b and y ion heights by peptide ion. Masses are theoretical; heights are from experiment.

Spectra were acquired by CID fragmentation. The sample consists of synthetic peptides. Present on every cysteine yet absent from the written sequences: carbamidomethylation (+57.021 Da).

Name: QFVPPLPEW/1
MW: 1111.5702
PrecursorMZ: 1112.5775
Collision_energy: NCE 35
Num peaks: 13
334.140 1 y2
375.203 1 b3
431.193 7 y3
472.255 1 b4
544.277 1 y4
569.308 1 b5
641.329 1 y5
682.392 10 b6
738.382 100 y6
779.445 1 b7
837.451 8 y7
908.488 3 b8
984.519 1 y8

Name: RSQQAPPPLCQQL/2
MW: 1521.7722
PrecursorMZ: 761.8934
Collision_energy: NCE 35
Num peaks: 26
244.140 1 b2
260.160 1 y2
334.677 1 b6 2+
372.199 2 b3
383.204 1 b7 2+
388.219 2 y3
431.730 1 b8 2+
488.272 1 b9 2+
500.258 8 b4
548.250 7 y4
568.287 1 b10 2+
571.295 100 b5
632.317 4 b11 2+
661.334 1 y5
668.347 12 b6
696.346 47 b12 2+
765.400 1 b7
855.439 8 y7
862.453 1 b8
952.492 92 y8
975.537 15 b9
1023.529 8 y9
1135.568 8 b10
1151.588 2 y10
1263.626 7 b11
1279.646 1 y11

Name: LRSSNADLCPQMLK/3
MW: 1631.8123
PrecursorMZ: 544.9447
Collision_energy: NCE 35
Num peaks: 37
179.116 1 b3 2+
196.122 1 y3 2+
260.152 6 y4 2+
260.197 6 y2
270.192 3 b2
279.653 1 b5 2+
308.678 21 y5 2+
315.172 3 b6 2+
357.224 2 b3
372.685 17 b7 2+
388.693 19 y6 2+
391.237 5 y3
429.227 58 b8 2+
444.257 4 b4
445.235 26 y7 2+
502.749 8 y8 2+
509.243 94 b9 2+
519.296 9 y4
538.267 22 y9 2+
558.299 5 b5
616.349 100 y5
621.798 6 b11 2+
629.337 7 b6
638.805 1 y11 2+
682.321 1 y12 2+
687.319 15 b12 2+
743.861 58 b13 2+
744.363 58 b7
760.371 3 y13 2+
776.379 48 y6
857.448 12 b8
889.463 12 y7
1004.490 3 y8
1017.478 6 b9
1075.527 1 y9
1114.531 1 b10
1242.590 1 b11

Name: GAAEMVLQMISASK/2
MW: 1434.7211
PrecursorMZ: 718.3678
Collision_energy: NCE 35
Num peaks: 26
234.145 7 y2
305.182 15 y3
329.146 2 b4
392.214 85 y4
439.244 1 y8 2+
460.186 8 b5
505.298 21 y5
554.299 4 y10 2+
559.254 34 b6
618.820 9 y11 2+
636.339 24 y6
654.339 12 y12 2+
672.339 37 b7
689.857 57 y13 2+
764.397 40 y7
800.397 15 b8
877.481 43 y8
931.438 17 b9
976.550 21 y9
1044.522 100 b10
1107.590 20 y10
1131.554 36 b11
1202.591 11 b12
1236.633 4 y11
1289.623 34 b13
1307.670 3 y12

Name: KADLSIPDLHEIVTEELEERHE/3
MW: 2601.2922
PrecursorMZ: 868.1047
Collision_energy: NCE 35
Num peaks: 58
258.145 1 b5 2+
285.119 2 y2
315.166 2 b3
350.156 1 y5 2+
363.213 1 b7 2+
428.250 3 b4
441.220 5 y3
471.220 1 y7 2+
477.269 1 b9 2+
515.282 2 b5
545.798 5 b10 2+
570.263 8 y4
586.265 1 y9 2+
610.320 23 b11 2+
628.366 14 b6
635.799 1 y10 2+
666.862 12 b12 2+
692.341 2 y11 2+
699.306 8 y5
716.396 8 b13 2+
725.419 1 b7
756.862 3 y12 2+
766.920 3 b14 2+
812.390 10 y6
825.392 19 y13 2+
831.441 5 b15 2+
840.446 17 b8
881.934 17 y14 2+
895.962 7 b16 2+
939.447 3 y15 2+
941.432 8 y7
952.504 7 b17 2+
953.530 6 b9
987.974 100 y16 2+
1017.026 7 b18 2+
1044.516 17 y17 2+
1070.475 7 y8
1081.547 5 b19 2+
1088.032 33 y18 2+
1090.589 3 b10
1144.574 21 y19 2+
1159.597 20 b20 2+
1171.523 19 y9
1202.087 18 y20 2+
1219.632 2 b11
1228.127 2 b21 2+
1237.606 19 y21 2+
1270.591 11 y10
1332.716 1 b12
1383.675 6 y11
1431.784 1 b13
1512.718 2 y12
1532.832 1 b14
1649.777 1 y13
1661.875 1 b15
1762.861 1 y14
1790.917 1 b16
1974.940 1 y16